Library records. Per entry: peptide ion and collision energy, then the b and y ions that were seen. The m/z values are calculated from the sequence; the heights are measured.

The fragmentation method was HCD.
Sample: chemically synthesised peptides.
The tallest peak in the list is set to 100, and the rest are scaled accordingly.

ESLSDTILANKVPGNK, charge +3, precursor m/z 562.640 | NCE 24
147.113 3 y1
208.119 1 y4++
217.082 6 b2
261.156 1 y2
330.166 2 b3
378.722 3 y7++
414.240 8 y8++
415.230 24 y4
417.198 2 b4
470.782 10 y9++
514.298 4 y5
527.324 11 y10++
577.848 28 y11++
635.362 47 y12++
678.878 100 y13++
735.420 20 y14++
756.436 2 y7
778.936 4 y15++
827.473 3 y8
940.557 3 y9

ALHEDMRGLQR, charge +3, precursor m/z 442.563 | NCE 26
175.119 2 y1
185.128 3 b2
303.178 1 y2
315.196 1 y5++
322.187 6 b3
380.716 100 y6++
438.229 6 y7++
451.230 1 b4
473.283 2 y4
502.751 26 y8++
512.256 1 b9++
566.257 21 b5
571.280 61 y9++
576.285 1 b10++
627.822 3 y10++
760.425 1 y6

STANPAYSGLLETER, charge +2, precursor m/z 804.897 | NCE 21
175.119 4 y1
189.087 19 b2
260.124 9 b3
304.162 4 y2
374.167 79 b4
405.209 16 y3
471.220 6 b5
534.252 20 y4
542.257 19 b6
618.317 73 y11++
647.336 19 y5
675.338 42 y12++
705.320 25 b7
710.857 16 y13++
760.420 6 y6
792.352 12 b8
817.441 36 y7
849.374 2 b9
904.473 70 y8
962.458 6 b10
1067.537 32 y9
1075.542 5 b11
1138.574 11 y10
1204.584 4 b12
1235.627 100 y11
1305.632 1 b13
1349.670 6 y12
1420.707 2 y13
1434.675 1 b14

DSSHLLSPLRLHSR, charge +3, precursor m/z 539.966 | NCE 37
175.119 21 y1
200.109 1 y3++
203.066 5 b2
256.651 1 y4++
262.151 4 y2
334.701 1 y5++
370.682 1 b7++
391.243 1 y6++
399.210 4 y3
419.209 1 b8++
427.157 16 b4
439.770 12 y7++
483.286 27 y8++
539.828 90 y9++
540.241 3 b5
553.801 1 b10++
596.370 100 y10++
653.325 2 b6
664.899 18 y11++
708.415 9 y12++
740.357 2 b7
751.931 1 y13++
878.532 1 y7
965.564 1 y8
1078.648 1 y9

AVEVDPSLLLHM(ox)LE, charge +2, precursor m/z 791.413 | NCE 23
171.113 30 b2
261.145 3 y2
300.155 46 b3
399.224 20 b4
514.251 40 b5
534.792 12 y9++
545.239 17 y4
592.305 5 y10++
641.839 7 y11++
658.323 9 y5
661.345 4 b12++
706.361 29 y12++
717.887 13 b13++
755.895 3 y13++
771.407 13 y6
811.420 6 b8
884.491 6 y7
924.504 6 b9
971.523 5 y8
1037.588 7 b10
1068.576 100 y9
1183.603 61 y10
1282.671 25 y11
1411.714 20 y12

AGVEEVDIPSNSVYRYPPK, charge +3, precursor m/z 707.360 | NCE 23
129.066 3 b2
147.113 6 y1
171.113 3 y3++
228.134 35 b3
244.166 3 y2
341.218 9 y3
357.177 25 b4
412.227 2 y6++
486.219 24 b5
562.298 2 y9++
585.288 19 b6
654.341 80 y11++
700.315 7 b7
710.883 36 y12++
768.396 100 y13++
813.399 8 b8
817.930 75 y14++
823.446 5 y6
882.452 89 y15++
890.431 4 b16++
938.957 8 b17++
946.973 85 y16++
996.507 5 y17++
1025.018 5 y18++
1307.674 4 y11

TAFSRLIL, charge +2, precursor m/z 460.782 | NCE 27
132.102 10 y1
173.092 41 b2
245.186 3 y2
282.150 3 b5++
320.160 2 b3
338.692 5 b6++
358.270 1 y3
374.739 5 y6++
395.235 1 b7++
407.193 1 b4
410.258 1 y7++
514.371 3 y4
563.294 6 b5
601.403 27 y5
676.378 18 b6
748.472 100 y6
789.462 9 b7
819.509 11 y7

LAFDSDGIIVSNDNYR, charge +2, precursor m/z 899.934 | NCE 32
175.119 7 y1
185.128 17 b2
332.197 3 b3
338.182 4 y2
447.224 6 b4
452.225 24 y3
534.256 2 b5
567.252 5 y4
649.283 2 b6
681.295 10 y5
706.304 10 b7
768.327 64 y6
819.388 7 b8
867.396 68 y7
932.472 1 b9
980.480 100 y8
1093.564 12 y9
1150.585 37 y10
1265.612 16 y11
1352.644 21 y12
1467.671 16 y13
1614.740 5 y14
1685.777 1 y15

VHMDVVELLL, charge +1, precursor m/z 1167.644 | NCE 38
237.135 100 b2
368.175 36 b3
483.202 94 b4
582.270 51 b5
681.339 16 b6
810.381 13 b7
923.466 3 b8

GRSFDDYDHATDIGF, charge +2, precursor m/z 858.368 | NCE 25
166.086 1 y1
214.130 1 b2
223.108 1 y2
336.192 2 y3
547.220 8 b9++
552.266 3 y5
563.257 6 b5
582.739 11 b10++
623.304 2 y6
633.263 12 b11++
678.284 8 b6
690.776 100 b12++
747.318 50 b13++
760.362 4 y7
775.829 31 b14++
841.348 2 b7
875.389 1 y8
956.374 8 b8
1038.453 3 y9
1093.433 7 b9
1153.480 2 y10
1164.470 6 b10
1265.518 1 b11
1380.545 2 b12